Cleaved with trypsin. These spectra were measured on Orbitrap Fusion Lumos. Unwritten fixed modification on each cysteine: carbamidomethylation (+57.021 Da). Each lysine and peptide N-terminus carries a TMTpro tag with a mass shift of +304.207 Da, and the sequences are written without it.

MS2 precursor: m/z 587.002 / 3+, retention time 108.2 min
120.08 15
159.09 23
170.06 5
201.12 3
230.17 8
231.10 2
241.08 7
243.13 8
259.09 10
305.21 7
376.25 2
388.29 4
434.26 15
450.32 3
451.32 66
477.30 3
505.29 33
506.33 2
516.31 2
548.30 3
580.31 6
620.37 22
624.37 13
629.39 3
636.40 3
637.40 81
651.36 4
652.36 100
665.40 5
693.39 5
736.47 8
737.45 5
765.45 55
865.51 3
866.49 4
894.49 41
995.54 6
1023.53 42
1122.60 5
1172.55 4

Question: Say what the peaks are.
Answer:
451.32	y1
637.40	y2
736.47	y3
865.51	y4
434.26	b1
505.29	b2
652.36	b3
765.45	b4
894.49	b5
1023.53	b6
1122.60	b7
620.37	y2-NH3
477.30	a2
624.37	a3
737.45	a4
866.49	a5
995.54	a6
231.10	internal EE-CO
241.08	internal EE-H2O
243.13	internal LE
259.09	internal EE
120.08	imm F
159.09	imm W
305.21	cleaved tag

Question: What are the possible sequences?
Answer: EAFLEEVWK, 99%